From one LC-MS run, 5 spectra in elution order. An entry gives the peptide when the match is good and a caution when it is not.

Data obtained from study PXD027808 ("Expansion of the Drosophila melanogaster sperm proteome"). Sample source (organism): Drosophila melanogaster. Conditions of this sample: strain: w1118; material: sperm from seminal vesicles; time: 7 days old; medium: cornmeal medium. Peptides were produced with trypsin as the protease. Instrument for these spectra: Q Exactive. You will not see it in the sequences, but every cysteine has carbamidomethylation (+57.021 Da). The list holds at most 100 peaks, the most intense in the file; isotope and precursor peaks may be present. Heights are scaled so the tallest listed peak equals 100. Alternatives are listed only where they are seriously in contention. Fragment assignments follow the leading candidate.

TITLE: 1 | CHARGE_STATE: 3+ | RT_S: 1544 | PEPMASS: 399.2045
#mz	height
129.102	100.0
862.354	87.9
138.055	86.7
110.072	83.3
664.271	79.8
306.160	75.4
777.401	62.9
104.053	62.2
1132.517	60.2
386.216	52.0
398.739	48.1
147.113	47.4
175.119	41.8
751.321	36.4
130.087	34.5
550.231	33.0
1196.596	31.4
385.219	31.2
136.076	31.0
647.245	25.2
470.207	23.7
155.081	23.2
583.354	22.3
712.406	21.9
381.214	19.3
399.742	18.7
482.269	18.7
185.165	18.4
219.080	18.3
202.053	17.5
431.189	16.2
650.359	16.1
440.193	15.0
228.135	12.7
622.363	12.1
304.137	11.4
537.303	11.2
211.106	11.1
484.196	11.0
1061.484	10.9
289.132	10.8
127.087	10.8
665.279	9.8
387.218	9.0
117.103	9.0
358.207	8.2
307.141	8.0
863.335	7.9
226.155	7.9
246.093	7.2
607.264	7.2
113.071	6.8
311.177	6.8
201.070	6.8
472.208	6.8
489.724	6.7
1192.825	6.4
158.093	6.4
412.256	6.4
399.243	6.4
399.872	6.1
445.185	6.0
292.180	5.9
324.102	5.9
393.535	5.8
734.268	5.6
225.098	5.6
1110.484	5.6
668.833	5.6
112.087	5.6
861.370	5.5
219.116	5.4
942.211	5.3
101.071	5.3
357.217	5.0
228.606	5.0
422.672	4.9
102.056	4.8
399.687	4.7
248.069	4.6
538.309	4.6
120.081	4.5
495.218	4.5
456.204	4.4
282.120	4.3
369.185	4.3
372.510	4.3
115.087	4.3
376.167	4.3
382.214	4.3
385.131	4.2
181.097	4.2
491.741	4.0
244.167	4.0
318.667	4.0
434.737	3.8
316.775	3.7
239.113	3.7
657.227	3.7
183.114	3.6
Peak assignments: {"110.072": "imm. H", "112.087": "imm. R-NH3", "158.093": "y1-NH3", "175.119": "y1", "225.098": "b2", "282.120": "b5-H2O(2+)", "369.185": "y3-NH3", "385.131": "b3", "386.216": "y3", "387.218": "y3 13C", "393.535": "p-NH3(3+)", "456.204": "a4", "484.196": "b4", "712.406": "y6"}
Leading candidate: HSCVPTKPNR, 60%
Observed mass: 1194.592 Da

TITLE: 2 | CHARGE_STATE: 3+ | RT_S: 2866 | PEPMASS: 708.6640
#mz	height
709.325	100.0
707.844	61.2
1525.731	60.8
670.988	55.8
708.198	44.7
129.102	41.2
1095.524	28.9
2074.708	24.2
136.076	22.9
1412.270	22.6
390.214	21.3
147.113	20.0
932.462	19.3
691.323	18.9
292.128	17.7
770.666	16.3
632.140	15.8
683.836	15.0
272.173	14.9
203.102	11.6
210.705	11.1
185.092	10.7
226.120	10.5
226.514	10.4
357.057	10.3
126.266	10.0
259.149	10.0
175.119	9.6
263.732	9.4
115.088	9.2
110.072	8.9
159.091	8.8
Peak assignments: no assignments
Leading candidate: not identified
Observed mass: 2122.970 Da

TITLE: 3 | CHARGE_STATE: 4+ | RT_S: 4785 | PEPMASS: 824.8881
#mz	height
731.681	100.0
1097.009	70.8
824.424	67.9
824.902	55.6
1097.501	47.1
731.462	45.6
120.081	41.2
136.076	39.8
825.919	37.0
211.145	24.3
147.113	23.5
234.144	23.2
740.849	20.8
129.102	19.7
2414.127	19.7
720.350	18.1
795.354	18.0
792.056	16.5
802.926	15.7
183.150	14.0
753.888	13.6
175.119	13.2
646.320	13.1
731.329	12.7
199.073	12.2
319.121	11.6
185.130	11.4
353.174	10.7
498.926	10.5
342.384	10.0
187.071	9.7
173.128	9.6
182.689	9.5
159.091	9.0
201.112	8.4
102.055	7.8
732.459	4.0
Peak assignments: no assignments
Leading candidate: not identified
Observed mass: 3295.523 Da

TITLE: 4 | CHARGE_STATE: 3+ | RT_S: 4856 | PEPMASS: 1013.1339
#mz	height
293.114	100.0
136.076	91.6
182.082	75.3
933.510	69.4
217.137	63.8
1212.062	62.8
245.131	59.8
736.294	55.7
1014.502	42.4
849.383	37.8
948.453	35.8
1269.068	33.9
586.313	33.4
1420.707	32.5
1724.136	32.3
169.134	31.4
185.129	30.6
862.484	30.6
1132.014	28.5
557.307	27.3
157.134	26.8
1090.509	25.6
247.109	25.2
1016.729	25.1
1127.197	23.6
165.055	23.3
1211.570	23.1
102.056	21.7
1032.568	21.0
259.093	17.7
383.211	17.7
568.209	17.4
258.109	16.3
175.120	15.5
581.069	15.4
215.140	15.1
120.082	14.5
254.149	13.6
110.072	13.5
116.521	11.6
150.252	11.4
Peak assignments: {"102.056": "imm. E", "120.082": "imm. F", "175.120": "y1", "217.137": "a2", "245.131": "b2", "258.109": "int. AGE", "862.484": "y7", "933.510": "y8", "1032.568": "y9", "1211.570": "y20(2+)", "1212.062": "y20(2+) 13C", "1420.707": "y12"}
Leading candidate: IMAGENGWDEEEQKEQMVAAQEFLVR, 90%
Formula: C130H201N35O45S2
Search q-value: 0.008
Organism: Drosophila melanogaster
Observed mass: 3036.380 Da

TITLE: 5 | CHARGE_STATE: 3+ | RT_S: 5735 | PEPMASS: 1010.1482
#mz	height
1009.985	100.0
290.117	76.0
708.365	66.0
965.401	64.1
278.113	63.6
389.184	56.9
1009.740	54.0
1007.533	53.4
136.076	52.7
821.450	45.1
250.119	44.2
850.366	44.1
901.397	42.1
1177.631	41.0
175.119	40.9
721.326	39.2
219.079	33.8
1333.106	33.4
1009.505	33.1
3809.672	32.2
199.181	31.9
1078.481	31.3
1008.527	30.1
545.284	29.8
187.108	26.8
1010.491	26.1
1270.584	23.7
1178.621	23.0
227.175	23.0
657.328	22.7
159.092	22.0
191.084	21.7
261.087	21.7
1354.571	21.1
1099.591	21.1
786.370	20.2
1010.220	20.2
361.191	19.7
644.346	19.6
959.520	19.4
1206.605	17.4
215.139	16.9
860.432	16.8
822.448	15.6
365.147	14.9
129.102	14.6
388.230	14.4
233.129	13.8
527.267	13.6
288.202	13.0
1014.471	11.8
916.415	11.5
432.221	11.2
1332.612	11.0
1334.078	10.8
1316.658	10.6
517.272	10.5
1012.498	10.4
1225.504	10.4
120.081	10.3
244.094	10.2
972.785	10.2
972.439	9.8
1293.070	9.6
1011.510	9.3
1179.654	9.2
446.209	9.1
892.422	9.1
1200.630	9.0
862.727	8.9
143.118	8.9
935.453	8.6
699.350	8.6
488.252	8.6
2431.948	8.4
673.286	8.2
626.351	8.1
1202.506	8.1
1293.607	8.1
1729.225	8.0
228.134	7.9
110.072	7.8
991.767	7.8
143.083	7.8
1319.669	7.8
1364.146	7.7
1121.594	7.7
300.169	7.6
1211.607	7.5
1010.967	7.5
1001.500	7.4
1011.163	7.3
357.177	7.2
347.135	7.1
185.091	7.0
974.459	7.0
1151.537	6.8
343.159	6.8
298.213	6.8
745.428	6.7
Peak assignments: no assignments
Leading candidate: no confident match
Observed mass: 3027.423 Da